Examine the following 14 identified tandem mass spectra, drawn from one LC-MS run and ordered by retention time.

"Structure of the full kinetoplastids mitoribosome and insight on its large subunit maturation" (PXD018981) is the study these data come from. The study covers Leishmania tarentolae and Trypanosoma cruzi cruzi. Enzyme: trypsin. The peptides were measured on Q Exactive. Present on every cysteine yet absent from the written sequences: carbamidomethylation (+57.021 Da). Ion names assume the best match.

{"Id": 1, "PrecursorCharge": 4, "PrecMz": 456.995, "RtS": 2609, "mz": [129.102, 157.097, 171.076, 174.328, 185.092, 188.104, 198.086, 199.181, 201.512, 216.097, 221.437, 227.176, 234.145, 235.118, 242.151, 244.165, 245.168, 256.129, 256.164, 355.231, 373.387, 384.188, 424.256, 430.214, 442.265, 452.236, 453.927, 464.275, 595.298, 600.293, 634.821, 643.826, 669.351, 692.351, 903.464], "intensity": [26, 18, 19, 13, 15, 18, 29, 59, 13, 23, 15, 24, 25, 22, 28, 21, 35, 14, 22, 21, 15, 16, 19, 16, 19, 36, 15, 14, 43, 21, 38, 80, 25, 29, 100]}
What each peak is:
- y2 +SK, 234.145
- y6, 669.351
- y8 +PH, 903.464
- y8++, 452.236
- y11++ +SAQ, 595.298
- y12++ +P, 643.826
- y13++ +P, 692.351
- b2 +LL, 227.176
- b3 +Q, 355.231
- b4 +S, 442.265
- y1-H2O, 129.102
- y12-H2O++, 634.821
- b4-H2O, 424.256
- a2, 199.181
- int SP-CO, 157.097
- int SP, 185.092
- int QS-CO, 188.104
- int QS-H2O, 198.086
- int QS, 216.097
- int PH, 235.118
- int LQ, 242.151
- int PSA, 256.129
- int PSAQ, 384.188
Matches:
1) LLQSPPSAQPHSGKYSK 0.99
PTMs: none
Intensity explained: 77%
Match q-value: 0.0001

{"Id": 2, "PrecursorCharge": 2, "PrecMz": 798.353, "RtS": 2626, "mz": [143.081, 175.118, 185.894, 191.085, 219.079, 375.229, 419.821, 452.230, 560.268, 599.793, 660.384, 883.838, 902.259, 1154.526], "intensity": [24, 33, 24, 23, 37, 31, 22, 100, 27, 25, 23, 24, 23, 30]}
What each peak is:
- y1 +R, 175.118
- y3 +IS, 375.229
- y5 +RE, 660.384
- y7++ +NE, 452.230
- y9++ +TD, 560.268
- b2 +SM, 219.079
- a2, 191.085
Matches:
1) SMEETDNEREISR 0.99
PTMs: none
Intensity explained: 61%
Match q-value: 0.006

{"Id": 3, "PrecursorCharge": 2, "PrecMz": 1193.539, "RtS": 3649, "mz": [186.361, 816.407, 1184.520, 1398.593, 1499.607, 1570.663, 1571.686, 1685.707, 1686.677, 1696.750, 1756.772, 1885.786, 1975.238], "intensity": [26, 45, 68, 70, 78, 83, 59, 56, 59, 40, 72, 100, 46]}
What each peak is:
- y13, 1398.593
- y14 +T, 1499.607
- y15 +A, 1570.663
- y16 +D, 1685.707
- y18 +EA, 1885.786
- b8, 816.407
- b18, 1696.750
- p-H2O++, 1184.520
Matches:
1) KTSAIEADATSGSGSTTMEEEQR 0.90
PTMs: none
Intensity explained: 67%
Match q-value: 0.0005

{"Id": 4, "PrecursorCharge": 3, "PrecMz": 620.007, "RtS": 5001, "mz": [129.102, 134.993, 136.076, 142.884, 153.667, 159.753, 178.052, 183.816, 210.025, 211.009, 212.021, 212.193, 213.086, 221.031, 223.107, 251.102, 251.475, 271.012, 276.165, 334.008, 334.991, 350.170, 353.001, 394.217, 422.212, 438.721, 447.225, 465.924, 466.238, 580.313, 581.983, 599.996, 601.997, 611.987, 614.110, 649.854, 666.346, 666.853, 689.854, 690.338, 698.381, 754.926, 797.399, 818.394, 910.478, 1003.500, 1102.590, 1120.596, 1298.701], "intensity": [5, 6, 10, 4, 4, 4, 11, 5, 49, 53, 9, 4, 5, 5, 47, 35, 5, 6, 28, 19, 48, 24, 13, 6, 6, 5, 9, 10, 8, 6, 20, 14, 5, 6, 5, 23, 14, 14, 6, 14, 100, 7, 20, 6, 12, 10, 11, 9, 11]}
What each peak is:
- y2 +TR, 276.165
- y6, 690.338
- y7 +Q, 818.394
- y10 +VGK, 1102.590
- y12 +PV, 1298.701
- y12++, 649.854
- y13++ +P, 698.381
- y14++ +L, 754.926
- b2 +SY, 251.102
- b3 +V, 350.170
- a2, 223.107
- Imm-Y, 136.076
Matches:
1) SYVLPPVVGKQPTTDTR 0.99
PTMs: none
Intensity explained: 42%
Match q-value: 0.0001
Protein match: Uncharacterized protein (C3747_26g241, A0A2V2X530)

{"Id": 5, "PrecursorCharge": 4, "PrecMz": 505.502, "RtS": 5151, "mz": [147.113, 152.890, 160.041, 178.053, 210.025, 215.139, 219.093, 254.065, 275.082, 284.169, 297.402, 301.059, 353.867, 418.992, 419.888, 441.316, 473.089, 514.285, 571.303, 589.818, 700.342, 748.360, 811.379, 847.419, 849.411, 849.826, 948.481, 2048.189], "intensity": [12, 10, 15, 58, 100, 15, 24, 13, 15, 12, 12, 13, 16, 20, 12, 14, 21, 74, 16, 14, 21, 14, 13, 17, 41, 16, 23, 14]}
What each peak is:
- y1 +K, 147.113
- y2 +H, 284.169
- y4 +VM, 514.285
- y5 +G, 571.303
- y6 +E, 700.342
- b2 +IT, 215.139
- b7, 849.411
- y7-H2O, 811.379
Matches:
1) ITEDRYALVEEEGVMHK 0.90
PTMs: none
Intensity explained: 32%
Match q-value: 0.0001

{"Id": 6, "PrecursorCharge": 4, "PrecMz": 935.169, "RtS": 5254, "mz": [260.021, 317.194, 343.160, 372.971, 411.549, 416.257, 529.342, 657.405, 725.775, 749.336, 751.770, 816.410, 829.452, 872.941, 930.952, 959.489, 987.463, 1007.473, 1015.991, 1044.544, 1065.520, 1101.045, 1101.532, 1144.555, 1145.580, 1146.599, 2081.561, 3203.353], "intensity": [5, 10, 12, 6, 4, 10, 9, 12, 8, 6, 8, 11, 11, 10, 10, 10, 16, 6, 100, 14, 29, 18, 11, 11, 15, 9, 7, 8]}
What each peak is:
- y3 +AAR, 317.194
- y4 +V, 416.257
- y5 +I, 529.342
- y7 +GA, 657.405
- y9 +GD, 829.452
- y12 +SGA, 1044.544
- y13 +T, 1145.580
- y17++, 816.410
- y18++ +I, 872.941
- y21++ +GGD, 987.463
- y22++ +G, 1015.991
- y23++ +V, 1065.520
- y24++ +A, 1101.045
- y25++ +S, 1144.555
- b3 +NVE, 343.160
- y22-NH3++, 1007.473
Matches:
1) NVEDYDGNNSNNNSAVGGGDIENDKTSGAGDGAIVAAR 0.90
PTMs: none
Intensity explained: 76%
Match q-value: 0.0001

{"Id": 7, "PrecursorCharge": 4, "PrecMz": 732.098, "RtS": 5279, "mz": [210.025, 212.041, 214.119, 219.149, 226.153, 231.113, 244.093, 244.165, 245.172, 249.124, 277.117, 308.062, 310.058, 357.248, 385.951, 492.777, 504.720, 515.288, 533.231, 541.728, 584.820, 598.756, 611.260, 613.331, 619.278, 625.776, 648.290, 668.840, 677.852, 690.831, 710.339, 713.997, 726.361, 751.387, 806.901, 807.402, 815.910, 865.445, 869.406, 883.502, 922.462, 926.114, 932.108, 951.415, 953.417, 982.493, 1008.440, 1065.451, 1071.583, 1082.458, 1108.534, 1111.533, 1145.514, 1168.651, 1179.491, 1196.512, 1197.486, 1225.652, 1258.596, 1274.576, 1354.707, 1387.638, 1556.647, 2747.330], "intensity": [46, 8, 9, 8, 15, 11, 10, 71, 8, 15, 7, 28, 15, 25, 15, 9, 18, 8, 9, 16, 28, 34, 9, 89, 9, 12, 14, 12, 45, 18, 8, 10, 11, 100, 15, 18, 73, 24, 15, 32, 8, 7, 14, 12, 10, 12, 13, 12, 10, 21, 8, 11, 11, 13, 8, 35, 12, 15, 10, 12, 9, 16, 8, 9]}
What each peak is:
- y2 +PK, 244.165
- y3 +L, 357.248
- y8, 883.502
- y9++ +T, 492.777
- y10 +S, 1071.583
- y11 +P, 1168.651
- y11++, 584.820
- y12 +G, 1225.652
- y12++, 613.331
- y13 +E, 1354.707
- y13++, 677.852
- y14++ +F, 751.387
- y15++ +E, 815.910
- y16++ +V, 865.445
- y17++ +N, 922.462
- y20++ +NEE, 1108.534
- y26+++, 932.108
- b6, 611.260
- b7 +V, 710.339
- b9 +NE, 953.417
- b10 +E, 1082.458
- b10++, 541.728
- b11 +N, 1196.512
- b11++, 598.756
- b12++ +V, 648.290
- y2-H2O, 226.153
- y13-H2O++, 668.840
- y15-H2O++, 806.901
- y15-NH3++, 807.402
- b10-NH3, 1065.451
- b11-NH3, 1179.491
- int VN, 214.119
- int NE, 244.093
- int EF-CO, 249.124
- int EF, 277.117
Matches:
1) MGPTSHVNEENVEFEGPSTPTRGDLPK 0.99
PTMs: none
Intensity explained: 69%
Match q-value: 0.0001
Protein match: Putative heat shock protein (C3747_41g239, A0A2V2WYV3)

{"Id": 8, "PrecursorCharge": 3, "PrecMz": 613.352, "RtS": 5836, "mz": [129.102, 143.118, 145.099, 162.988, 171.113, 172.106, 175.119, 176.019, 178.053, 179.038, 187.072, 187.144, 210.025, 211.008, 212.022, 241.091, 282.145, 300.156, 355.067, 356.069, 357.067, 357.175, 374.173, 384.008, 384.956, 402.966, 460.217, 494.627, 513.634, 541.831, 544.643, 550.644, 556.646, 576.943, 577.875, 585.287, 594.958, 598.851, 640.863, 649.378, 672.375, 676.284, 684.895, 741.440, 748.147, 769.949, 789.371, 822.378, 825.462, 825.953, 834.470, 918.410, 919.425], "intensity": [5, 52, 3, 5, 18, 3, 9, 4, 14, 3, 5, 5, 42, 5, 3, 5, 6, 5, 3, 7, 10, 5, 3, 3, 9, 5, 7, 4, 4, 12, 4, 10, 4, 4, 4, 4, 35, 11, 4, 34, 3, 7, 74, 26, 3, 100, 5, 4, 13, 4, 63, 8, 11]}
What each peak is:
- y1 +R, 175.119
- y9++, 541.831
- y10++ +N, 598.851
- y11++ +T, 649.378
- y12++ +A, 684.895
- y13++ +L, 741.440
- y14++ +G, 769.949
- y14+++, 513.634
- y15++ +E, 834.470
- y15+++, 556.646
- b2 +GL, 171.113
- b3 +E, 300.156
- b4 +G, 357.175
- y11-NH3++, 640.863
- y15-H2O++, 825.462
- y15-NH3++, 825.953
- b3-H2O, 282.145
- a2, 143.118
- int EG, 187.072
Matches:
1) GLEGLATNPAKRGWLVR 0.99
PTMs: none
Intensity explained: 64%
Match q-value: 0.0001

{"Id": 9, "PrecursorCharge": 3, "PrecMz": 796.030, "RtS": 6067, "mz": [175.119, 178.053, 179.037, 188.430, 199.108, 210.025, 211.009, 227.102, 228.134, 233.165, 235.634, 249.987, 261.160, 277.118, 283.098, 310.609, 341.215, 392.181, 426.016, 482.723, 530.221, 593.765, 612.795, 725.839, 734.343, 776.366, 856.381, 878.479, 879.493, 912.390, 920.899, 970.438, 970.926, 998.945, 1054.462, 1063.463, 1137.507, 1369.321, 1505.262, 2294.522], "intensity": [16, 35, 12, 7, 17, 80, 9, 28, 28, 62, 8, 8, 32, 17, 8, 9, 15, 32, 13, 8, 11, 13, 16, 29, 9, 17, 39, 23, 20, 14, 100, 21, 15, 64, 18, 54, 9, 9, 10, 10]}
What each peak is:
- y1 +R, 175.119
- y9++, 612.795
- y11++ +PE, 725.839
- y12++ +T, 776.366
- y13++ +C, 856.381
- y14++ +E, 920.899
- y15++ +V, 970.438
- y16++ +G, 998.945
- y17++ +E, 1063.463
- b2 +LF, 261.160
- y14-NH3++, 912.390
- y17-H2O++, 1054.462
- a2, 233.165
- int TP, 199.108
- int PE, 227.102
- int FE, 277.118
Matches:
1) LFEGVECTPEAEQCRELYR 0.99
PTMs: only the fixed ones
Intensity explained: 58%
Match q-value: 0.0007

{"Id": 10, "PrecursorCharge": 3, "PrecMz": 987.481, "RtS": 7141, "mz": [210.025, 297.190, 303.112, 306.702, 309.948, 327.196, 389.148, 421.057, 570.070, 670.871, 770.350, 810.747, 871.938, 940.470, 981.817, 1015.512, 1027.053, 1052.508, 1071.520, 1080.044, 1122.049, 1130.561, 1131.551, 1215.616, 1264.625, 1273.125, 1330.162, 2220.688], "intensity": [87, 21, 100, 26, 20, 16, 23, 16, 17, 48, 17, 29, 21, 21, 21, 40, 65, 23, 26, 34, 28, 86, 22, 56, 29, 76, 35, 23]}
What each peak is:
- y5++, 306.702
- y12++, 670.871
- y16++, 871.938
- y19++ +SIS, 1015.512
- y20++ +E, 1080.044
- y21++ +T, 1130.561
- y23++ +GI, 1215.616
- y24++ +D, 1273.125
- b3 +AAC, 303.112
- b11, 1131.551
- y20-NH3++, 1071.520
- y21-NH3++, 1122.049
- y24-NH3++, 1264.625
- p-NH3+++, 981.817
- int CID, 389.148
Matches:
1) AACIDGITESISSAEDATAERAEARPLR 0.90
PTMs: only the fixed ones
Intensity explained: 62%
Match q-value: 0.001

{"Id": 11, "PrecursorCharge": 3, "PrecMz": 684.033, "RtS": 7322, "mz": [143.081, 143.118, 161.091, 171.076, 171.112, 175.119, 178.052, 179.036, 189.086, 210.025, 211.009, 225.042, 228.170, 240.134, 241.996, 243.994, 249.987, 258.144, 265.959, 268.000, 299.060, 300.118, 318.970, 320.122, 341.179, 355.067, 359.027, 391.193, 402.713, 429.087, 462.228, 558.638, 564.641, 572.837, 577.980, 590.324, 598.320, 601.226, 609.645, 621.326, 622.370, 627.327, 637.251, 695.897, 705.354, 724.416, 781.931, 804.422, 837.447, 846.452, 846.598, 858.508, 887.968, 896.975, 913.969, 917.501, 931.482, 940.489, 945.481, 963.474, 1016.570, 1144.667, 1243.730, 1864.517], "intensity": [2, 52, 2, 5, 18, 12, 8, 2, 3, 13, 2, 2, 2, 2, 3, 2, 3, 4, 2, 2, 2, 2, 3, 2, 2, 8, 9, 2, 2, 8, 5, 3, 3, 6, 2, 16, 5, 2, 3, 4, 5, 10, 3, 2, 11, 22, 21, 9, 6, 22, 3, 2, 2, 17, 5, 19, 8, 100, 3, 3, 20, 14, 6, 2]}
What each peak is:
- y1 +R, 175.119
- y3 +TD, 391.193
- y4 +A, 462.228
- y5 +K, 590.324
- y6 +D, 705.354
- y7 +V, 804.422
- y7++, 402.713
- y8 +L, 917.501
- y9 +V, 1016.570
- y10 +K, 1144.667
- y10++, 572.837
- y11 +V, 1243.730
- y11++, 622.370
- y13++ +GF, 724.416
- y14++ +D, 781.931
- y15++ +E, 846.452
- y16++ +T, 896.975
- y16+++, 598.320
- y17++ +S, 940.489
- y17+++, 627.327
- b2 +AV, 171.112
- b3 +S, 258.144
- y15-H2O++, 837.447
- y16-H2O++, 887.968
- y17-H2O++, 931.482
- b3-H2O, 240.134
- b4-H2O, 341.179
- a2, 143.118
- int ST-CO, 161.091
- int ST-H2O, 171.076
- int ST, 189.086
- int VK, 228.170
- int DGF, 320.122
Matches:
1) AVSTEDGFVKVLVDKATDR 0.99
PTMs: none
Intensity explained: 79%
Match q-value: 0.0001

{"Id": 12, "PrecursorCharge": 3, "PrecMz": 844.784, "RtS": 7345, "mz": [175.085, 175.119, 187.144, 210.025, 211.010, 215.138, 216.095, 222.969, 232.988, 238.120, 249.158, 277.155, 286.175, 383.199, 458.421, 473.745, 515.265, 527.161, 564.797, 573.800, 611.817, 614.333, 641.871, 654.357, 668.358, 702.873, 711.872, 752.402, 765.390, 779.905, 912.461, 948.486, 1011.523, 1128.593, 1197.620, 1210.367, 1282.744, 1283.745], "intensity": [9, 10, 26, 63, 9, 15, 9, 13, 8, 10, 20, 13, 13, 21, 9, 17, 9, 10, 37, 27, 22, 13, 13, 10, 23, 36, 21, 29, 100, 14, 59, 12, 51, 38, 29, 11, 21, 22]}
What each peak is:
- y1 +R, 175.119
- y7, 765.390
- y7++, 383.199
- y8 +F, 912.461
- y9 +V, 1011.523
- y11 +SV, 1197.620
- y20++, 1128.593
- b2 +YL, 277.155
- b10++, 611.817
- b11++ +L, 668.358
- b12++ +S, 711.872
- b12-H2O++, 702.873
- b13-H2O++, 752.402
- a2, 249.158
- int SVV, 286.175
Matches:
1) YLPHVRQDVNLSVVFPGTYATR 0.90
PTMs: none
Intensity explained: 56%
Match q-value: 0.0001
Protein match: Phosphatidylethanolamine-binding protein (ECC02_003669, A0A7J6Y9Z4)

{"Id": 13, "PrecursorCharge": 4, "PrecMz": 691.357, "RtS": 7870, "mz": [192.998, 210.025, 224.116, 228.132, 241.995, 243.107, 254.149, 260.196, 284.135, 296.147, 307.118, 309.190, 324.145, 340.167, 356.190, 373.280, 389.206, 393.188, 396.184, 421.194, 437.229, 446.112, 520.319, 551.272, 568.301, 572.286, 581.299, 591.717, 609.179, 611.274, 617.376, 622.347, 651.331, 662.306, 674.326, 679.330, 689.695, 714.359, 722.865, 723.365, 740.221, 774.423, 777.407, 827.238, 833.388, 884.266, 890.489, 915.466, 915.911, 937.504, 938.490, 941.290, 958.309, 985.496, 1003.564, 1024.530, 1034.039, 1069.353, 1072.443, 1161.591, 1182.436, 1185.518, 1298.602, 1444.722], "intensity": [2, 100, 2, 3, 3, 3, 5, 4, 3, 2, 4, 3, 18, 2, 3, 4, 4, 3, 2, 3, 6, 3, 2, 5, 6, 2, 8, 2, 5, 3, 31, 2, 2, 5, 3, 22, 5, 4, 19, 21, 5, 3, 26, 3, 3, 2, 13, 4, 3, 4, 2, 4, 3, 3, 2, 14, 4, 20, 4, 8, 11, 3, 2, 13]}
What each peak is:
- y2 +LK, 260.196
- y3 +L, 373.280
- y8, 937.504
- y9 +S, 1024.530
- y10 +H, 1161.591
- y10++, 581.299
- y12 +PW, 1444.722
- y12++, 722.865
- b2 +WH, 324.145
- b3 +L, 437.229
- b4 +N, 551.272
- b5 +Q, 679.330
- b5++, 340.167
- y10-H2O++, 572.286
- y12-NH3++, 714.359
- y18-NH3++, 985.496
- y19-NH3++, 1034.039
- b5-NH3, 662.306
- b12-NH3++, 651.331
- a2, 296.147
- int LNQ, 356.190
- y12++ iso1, 723.365
Matches:
1) WHLNQPGTGTLLPWHSYNTADLLK 0.99
PTMs: none
Intensity explained: 35%
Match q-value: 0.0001

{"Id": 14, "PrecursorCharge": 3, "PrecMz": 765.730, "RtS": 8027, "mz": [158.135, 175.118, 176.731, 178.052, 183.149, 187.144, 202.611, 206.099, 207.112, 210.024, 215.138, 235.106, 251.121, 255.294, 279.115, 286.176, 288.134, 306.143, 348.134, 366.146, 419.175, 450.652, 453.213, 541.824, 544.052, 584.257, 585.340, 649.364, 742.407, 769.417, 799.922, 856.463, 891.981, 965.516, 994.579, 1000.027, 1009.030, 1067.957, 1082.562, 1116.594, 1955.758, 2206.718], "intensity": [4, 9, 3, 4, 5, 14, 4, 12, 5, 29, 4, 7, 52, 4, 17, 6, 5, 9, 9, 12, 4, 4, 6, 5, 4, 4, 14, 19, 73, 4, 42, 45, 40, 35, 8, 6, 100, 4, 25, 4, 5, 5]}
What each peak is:
- y1 +R, 175.118
- y10++, 541.824
- y11++ +S, 585.340
- y12++ +Q, 649.364
- y13++ +W, 742.407
- y14++ +D, 799.922
- y15++ +L, 856.463
- y16++ +A, 891.981
- y17++ +F, 965.516
- y18++ +S, 1009.030
- y19++ +F, 1082.562
- b2 +MF, 279.115
- b3 +S, 366.146
- b5 +FA, 584.257
- y9-NH3, 994.579
- y18-H2O++, 1000.027
- b3-H2O, 348.134
- a2, 251.121
- int FS-CO, 207.112
- int FS, 235.106
- int SFA-H2O, 288.134
- int SFA, 306.143
- int FSFA, 453.213
Matches:
1) MFSFALDWQSAPVNRLSVAR 0.99
PTMs: none
Intensity explained: 82%
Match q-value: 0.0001